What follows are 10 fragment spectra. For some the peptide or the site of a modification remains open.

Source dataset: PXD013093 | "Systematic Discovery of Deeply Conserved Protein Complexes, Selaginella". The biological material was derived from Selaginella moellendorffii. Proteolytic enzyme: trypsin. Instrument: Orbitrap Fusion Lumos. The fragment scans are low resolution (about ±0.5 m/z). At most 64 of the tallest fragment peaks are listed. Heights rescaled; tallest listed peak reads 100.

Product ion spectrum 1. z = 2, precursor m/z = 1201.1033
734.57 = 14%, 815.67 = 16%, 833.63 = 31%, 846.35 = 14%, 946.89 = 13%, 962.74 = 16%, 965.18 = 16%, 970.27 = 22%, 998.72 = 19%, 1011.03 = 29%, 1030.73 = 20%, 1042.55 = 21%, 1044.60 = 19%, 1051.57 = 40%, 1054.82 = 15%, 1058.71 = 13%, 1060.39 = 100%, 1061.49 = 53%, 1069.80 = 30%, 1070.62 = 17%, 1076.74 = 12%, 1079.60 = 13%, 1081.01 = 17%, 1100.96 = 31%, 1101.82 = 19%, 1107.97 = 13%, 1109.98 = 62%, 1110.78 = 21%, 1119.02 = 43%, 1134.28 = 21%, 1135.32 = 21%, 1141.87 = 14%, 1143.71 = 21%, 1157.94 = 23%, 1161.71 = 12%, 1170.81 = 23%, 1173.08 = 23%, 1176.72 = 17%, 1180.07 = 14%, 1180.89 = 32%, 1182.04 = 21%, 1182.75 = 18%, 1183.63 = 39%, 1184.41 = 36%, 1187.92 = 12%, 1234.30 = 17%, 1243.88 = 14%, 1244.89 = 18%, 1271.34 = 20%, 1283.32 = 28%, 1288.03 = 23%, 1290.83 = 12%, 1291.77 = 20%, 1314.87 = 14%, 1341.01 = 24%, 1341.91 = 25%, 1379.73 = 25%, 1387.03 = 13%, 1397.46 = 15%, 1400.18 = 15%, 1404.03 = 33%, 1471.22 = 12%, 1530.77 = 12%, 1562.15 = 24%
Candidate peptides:
1. VSNLM(ox)SSNIVQTLGTM(ox)LDTVVF [low]
Assigned peaks:
m/z 998.72: y9
m/z 1341.01: y12
m/z 962.74: b9
m/z 1290.83: b12
m/z 1404.03: b13
m/z 1562.15: b15
m/z 1387.03: b13-NH3
m/z 1341.91: y12 M+1

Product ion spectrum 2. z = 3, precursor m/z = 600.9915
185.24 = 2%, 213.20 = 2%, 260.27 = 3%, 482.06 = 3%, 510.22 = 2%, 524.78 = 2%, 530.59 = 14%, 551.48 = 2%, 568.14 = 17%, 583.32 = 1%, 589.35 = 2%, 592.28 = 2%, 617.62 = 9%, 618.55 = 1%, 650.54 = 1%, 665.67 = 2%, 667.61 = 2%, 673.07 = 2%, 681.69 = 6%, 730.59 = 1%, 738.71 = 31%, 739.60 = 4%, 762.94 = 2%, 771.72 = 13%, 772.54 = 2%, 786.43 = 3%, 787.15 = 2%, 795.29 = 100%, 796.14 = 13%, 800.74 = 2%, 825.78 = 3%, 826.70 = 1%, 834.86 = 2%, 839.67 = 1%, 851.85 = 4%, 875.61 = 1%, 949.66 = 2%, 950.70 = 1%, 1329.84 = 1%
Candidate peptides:
1. VIINQVGDNGYRPDLK [very high]
Mass error: -0.2 ppm
Backbone bonds with an ion: 9 of 15
Order not fixed by the main ion series: G7-D8, N9-R12, P13-D14, L15-K16
Assigned peaks:
m/z 260.27: y2
m/z 482.06: y8(2+)
m/z 617.62: y11(2+)
m/z 681.69: y12(2+)
m/z 738.71: y13(2+)
m/z 795.29: y14(2+)
m/z 851.85: y15(2+)
m/z 213.20: b2
m/z 667.61: b6
m/z 665.67: b12(2+)
m/z 771.72: b14(2+)
m/z 530.59: y14(3+) or y9-H2O(2+)
m/z 568.14: y10(2+) or y15(3+)

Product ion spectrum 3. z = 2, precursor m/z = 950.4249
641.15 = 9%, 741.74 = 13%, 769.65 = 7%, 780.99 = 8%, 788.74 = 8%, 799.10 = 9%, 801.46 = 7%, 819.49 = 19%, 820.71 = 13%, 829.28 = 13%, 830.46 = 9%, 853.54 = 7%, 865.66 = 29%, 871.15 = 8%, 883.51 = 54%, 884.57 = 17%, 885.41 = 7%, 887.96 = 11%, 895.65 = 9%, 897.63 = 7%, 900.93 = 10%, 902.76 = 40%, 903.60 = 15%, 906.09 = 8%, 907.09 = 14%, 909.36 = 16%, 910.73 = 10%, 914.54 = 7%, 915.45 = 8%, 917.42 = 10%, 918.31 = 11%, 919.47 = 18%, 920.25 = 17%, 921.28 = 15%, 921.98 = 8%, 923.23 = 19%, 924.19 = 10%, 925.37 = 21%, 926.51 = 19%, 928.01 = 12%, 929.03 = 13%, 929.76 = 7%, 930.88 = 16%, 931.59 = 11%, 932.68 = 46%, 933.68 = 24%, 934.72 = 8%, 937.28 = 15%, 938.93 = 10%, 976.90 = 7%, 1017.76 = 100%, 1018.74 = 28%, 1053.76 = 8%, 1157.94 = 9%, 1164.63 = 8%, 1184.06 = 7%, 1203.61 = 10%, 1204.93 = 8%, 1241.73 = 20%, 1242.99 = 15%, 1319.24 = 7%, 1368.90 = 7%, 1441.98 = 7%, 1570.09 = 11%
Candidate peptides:
1. FAEM(ox)SDGEPGGFSLQSKP [high]
Mass error: -0.2 ppm
Backbone bonds with an ion: 4 of 17
Order not fixed by the main ion series: F1-D6, G7-E8, P9-F12, S13-L14, Q15-P18
Assigned peaks:
m/z 1017.76: y10
m/z 1203.61: y12
m/z 883.51: b8
m/z 1241.73: b12
m/z 1441.98: b14
m/z 884.57: b8 M+1
m/z 1018.74: y10 M+1

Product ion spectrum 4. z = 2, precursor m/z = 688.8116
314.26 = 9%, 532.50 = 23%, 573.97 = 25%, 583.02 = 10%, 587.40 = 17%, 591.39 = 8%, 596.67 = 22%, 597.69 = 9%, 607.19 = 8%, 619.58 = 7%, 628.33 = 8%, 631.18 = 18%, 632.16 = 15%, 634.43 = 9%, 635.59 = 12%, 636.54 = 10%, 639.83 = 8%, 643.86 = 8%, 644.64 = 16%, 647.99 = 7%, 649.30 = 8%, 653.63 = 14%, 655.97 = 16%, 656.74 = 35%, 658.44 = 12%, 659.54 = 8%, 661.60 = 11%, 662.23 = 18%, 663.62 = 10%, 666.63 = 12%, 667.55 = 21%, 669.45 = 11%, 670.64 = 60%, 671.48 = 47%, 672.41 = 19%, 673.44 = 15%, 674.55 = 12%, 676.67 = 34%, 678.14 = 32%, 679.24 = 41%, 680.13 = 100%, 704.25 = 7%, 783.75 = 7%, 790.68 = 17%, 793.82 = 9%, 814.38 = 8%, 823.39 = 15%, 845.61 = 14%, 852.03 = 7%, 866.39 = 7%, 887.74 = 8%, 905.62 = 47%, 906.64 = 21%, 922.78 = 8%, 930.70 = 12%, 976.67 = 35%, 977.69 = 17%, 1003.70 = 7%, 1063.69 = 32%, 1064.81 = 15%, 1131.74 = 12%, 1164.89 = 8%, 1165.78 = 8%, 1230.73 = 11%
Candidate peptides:
1. DPTSADEEGTGAVK [very high]
Mass error: -1.2 ppm
Backbone bonds with an ion: 10 of 13
Order not fixed by the main ion series: D1-P2, G9-T10, G11-A12
Assigned peaks:
m/z 532.50: y6
m/z 661.60: y7
m/z 790.68: y8
m/z 905.62: y9
m/z 976.67: y10
m/z 1063.69: y11
m/z 583.02: y12(2+)
m/z 314.26: b3
m/z 587.40: b6
m/z 845.61: b8
m/z 1003.70: b10
m/z 1131.74: b12
m/z 1230.73: b13
m/z 680.13: parent-H2O(2+)
m/z 906.64: y9 M+1
m/z 977.69: y10 M+1
m/z 1064.81: y11 M+1

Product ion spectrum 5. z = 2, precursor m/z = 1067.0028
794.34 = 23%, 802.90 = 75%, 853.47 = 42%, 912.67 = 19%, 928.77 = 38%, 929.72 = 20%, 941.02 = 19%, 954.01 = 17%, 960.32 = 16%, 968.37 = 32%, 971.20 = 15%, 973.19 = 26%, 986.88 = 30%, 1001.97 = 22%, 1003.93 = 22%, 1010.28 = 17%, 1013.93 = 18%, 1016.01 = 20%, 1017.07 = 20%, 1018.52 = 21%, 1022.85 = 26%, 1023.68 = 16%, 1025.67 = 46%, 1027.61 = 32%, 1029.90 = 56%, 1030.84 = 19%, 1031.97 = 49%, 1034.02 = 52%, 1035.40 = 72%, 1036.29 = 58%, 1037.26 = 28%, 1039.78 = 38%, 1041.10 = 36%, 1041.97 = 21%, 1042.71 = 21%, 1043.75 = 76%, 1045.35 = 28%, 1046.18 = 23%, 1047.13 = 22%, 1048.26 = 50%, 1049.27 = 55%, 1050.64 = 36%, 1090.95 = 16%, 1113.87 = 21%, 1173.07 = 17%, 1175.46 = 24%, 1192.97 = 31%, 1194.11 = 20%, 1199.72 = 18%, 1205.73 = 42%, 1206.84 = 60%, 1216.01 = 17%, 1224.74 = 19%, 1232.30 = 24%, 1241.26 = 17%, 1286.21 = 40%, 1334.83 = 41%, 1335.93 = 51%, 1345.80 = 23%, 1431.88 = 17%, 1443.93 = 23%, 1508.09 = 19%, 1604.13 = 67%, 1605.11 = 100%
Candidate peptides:
1. VVDDTPTAEDDNSASQTLVR [high]
Mass error: +1.9 ppm
Backbone bonds with an ion: 5 of 19
Order not fixed by the main ion series: D3-T5, P6-A8, D11-R20
Assigned peaks:
m/z 1090.95: y10
m/z 1205.73: y11
m/z 1334.83: y12
m/z 1604.13: y15
m/z 968.37: y18(2+)
m/z 928.77: b9
m/z 1043.75: b10
m/z 1025.67: b10-H2O
m/z 929.72: b9 M+1

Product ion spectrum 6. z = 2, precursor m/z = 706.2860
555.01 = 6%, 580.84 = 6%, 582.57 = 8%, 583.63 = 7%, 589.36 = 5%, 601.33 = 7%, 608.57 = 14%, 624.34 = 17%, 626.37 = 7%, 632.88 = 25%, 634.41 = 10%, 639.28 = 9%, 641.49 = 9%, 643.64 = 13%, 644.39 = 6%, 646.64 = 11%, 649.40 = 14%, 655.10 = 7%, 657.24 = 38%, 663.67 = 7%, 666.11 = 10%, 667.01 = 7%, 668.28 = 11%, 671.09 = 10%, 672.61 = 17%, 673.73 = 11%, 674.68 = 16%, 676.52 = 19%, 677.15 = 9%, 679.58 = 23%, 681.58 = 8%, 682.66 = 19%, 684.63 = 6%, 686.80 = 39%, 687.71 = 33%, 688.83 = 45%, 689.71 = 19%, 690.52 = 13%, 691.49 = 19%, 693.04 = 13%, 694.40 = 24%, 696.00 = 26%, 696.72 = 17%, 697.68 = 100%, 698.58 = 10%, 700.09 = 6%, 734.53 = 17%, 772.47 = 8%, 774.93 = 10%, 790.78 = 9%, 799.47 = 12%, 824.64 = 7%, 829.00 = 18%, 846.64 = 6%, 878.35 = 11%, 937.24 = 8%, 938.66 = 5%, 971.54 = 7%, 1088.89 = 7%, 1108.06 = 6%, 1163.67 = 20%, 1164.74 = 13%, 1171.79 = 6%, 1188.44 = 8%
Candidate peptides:
1. AAGTETM(ox)NQDGATE [low]
Assigned peaks:
m/z 697.68: parent-H2O(2+)

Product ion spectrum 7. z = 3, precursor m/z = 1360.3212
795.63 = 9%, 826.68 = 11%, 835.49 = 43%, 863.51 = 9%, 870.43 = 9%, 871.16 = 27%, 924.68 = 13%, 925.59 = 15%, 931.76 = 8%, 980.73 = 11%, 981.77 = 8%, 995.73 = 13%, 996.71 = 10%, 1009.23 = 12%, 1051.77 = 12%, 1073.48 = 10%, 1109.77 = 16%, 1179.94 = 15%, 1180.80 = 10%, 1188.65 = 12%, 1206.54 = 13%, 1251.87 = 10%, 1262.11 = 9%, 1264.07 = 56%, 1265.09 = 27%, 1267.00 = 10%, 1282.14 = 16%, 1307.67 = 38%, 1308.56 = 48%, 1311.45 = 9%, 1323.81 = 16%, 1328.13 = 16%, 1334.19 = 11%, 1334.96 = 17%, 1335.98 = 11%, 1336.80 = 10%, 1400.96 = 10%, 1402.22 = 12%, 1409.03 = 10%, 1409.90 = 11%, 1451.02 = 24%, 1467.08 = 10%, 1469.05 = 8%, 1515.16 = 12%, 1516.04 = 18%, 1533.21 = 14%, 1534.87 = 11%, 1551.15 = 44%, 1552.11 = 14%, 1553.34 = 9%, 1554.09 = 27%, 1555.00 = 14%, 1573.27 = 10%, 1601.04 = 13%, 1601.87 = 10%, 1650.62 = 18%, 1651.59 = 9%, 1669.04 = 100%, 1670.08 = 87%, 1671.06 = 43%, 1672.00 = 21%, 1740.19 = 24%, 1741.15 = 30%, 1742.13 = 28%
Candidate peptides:
1. GAM(ox)EYTIVVAETANSPATLQYLAPYTGAALAEYFM(ox)YR [high]
Mass error: +0.9 ppm
Backbone bonds with an ion: 10 of 36
Order not fixed by the main ion series: G1-V9, E11-N14, P16-L22, P24-Y25, T26-L30, Y33-R37
Assigned peaks:
m/z 795.63: y5
m/z 924.68: y6
m/z 995.73: y7
m/z 1409.03: y12
m/z 1669.04: y14
m/z 1740.19: y15
m/z 1264.07: y22(2+)
m/z 1515.16: y27(2+)
m/z 980.73: b9
m/z 1051.77: b10
m/z 1467.08: b14
m/z 1334.96: b13-H2O
m/z 1179.94: y9 or y20(2+)
m/z 1206.54: b23(2+) or y21-H2O(2+)
m/z 1554.09: b15 or y13-H2O
m/z 981.77: b9 M+1
m/z 996.71: y7 M+1
m/z 1335.98: b13-H2O M+1
m/z 1409.90: y12 M+1
m/z 1670.08: y14 M+1
m/z 1741.15: y15 M+1

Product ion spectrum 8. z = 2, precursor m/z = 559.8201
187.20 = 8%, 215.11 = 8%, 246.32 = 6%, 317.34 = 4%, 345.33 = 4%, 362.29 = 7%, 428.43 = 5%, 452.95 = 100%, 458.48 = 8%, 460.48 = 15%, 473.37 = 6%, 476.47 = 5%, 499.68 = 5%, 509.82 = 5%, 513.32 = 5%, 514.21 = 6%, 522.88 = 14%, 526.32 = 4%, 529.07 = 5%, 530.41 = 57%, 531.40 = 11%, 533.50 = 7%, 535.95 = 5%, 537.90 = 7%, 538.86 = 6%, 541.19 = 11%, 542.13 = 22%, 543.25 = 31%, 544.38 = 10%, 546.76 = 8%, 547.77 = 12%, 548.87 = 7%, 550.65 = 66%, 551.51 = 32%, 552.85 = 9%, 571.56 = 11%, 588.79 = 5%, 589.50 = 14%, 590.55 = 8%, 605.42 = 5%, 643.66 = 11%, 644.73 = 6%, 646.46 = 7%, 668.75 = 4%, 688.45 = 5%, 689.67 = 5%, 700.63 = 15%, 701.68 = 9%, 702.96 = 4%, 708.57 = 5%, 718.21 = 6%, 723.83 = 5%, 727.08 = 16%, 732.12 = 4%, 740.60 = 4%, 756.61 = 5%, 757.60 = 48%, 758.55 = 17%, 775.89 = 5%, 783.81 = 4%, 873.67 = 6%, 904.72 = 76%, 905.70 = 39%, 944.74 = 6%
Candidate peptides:
1. TLFGGIGQVAR [very high]
Mass error: +1.1 ppm
Backbone bonds with an ion: 9 of 10
Order not fixed by the main ion series: T1-L2
Assigned peaks:
m/z 246.32: y2
m/z 345.33: y3
m/z 473.37: y4
m/z 530.41: y5
m/z 643.66: y6
m/z 700.63: y7
m/z 757.60: y8
m/z 904.72: y9
m/z 452.95: y9(2+)
m/z 215.11: b2
m/z 362.29: b3
m/z 476.47: b5
m/z 589.50: b6
m/z 646.46: b7
m/z 873.67: b9
m/z 944.74: b10
m/z 740.60: y8-NH3
m/z 458.48: b5-H2O
m/z 571.56: b6-H2O
m/z 756.61: b8-H2O
m/z 187.20: a2
m/z 550.65: parent-H2O(2+)
m/z 531.40: y5 M+1
m/z 644.73: y6 M+1
m/z 701.68: y7 M+1
m/z 758.55: y8 M+1
m/z 905.70: y9 M+1

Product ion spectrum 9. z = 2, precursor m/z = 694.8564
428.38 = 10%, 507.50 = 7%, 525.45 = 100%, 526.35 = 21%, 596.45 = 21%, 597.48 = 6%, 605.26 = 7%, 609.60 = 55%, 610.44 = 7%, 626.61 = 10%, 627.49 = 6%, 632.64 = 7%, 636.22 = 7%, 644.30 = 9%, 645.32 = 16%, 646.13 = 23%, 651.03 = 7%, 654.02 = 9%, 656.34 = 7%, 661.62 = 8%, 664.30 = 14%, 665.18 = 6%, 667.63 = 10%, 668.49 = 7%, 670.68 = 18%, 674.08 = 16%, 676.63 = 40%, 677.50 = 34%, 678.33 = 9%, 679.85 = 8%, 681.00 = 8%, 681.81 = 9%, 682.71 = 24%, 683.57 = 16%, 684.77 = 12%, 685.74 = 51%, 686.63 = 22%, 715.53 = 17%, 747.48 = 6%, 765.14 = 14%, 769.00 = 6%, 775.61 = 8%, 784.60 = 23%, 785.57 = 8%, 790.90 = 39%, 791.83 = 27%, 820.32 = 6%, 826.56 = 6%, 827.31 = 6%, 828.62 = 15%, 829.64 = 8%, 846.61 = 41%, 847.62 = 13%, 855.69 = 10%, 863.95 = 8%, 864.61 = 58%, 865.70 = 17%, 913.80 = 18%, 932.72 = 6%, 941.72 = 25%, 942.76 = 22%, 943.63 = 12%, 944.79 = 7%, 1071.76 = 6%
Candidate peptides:
1. VAFESASTAPPPSK [very high]
Mass error: -0.1 ppm
Backbone bonds with an ion: 6 of 13
Order not fixed by the main ion series: V1-F3, E4-S5, S7-T8, P11-K14
Assigned peaks:
m/z 428.38: y4
m/z 525.45: y5
m/z 596.45: y6
m/z 784.60: y8
m/z 855.69: y9
m/z 1071.76: y11
m/z 864.61: b9
m/z 507.50: y5-H2O
m/z 775.61: b8-H2O
m/z 846.61: b9-H2O
m/z 685.74: parent-H2O(2+)
m/z 526.35: y5 M+1
m/z 597.48: y6 M+1
m/z 785.57: y8 M+1
m/z 847.62: b9-H2O M+1
m/z 865.70: b9 M+1

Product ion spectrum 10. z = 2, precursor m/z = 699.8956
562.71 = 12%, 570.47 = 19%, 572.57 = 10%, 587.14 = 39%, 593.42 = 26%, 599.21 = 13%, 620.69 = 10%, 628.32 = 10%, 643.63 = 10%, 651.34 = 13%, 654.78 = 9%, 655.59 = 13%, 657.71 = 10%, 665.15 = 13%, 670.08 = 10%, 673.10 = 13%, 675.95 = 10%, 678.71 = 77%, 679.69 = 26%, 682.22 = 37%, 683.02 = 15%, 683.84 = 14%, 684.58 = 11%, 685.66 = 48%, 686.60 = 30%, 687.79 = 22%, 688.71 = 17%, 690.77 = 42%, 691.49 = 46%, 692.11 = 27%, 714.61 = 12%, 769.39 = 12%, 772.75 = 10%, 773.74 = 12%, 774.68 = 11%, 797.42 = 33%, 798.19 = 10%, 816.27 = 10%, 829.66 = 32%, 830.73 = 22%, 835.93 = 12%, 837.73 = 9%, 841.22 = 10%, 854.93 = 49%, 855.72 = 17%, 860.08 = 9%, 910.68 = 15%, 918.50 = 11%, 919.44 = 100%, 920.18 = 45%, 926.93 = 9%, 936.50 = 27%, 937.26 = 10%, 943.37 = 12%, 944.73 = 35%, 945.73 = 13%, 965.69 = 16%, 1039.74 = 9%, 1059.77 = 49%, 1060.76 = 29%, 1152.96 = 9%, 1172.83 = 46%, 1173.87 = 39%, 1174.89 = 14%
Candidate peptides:
1. ILLDDGSPNLLTK [very high]
Mass error: +0.0 ppm
Backbone bonds with an ion: 7 of 12
Order not fixed by the main ion series: P8-K13
Assigned peaks:
m/z 685.66: y6
m/z 772.75: y7
m/z 829.66: y8
m/z 944.73: y9
m/z 1059.77: y10
m/z 1172.83: y11
m/z 587.14: y11(2+)
m/z 643.63: y12(2+)
m/z 570.47: b5
m/z 714.61: b7
m/z 690.77: parent-H2O(2+)
m/z 830.73: y8 M+1
m/z 945.73: y9 M+1
m/z 1060.76: y10 M+1
m/z 1173.87: y11 M+1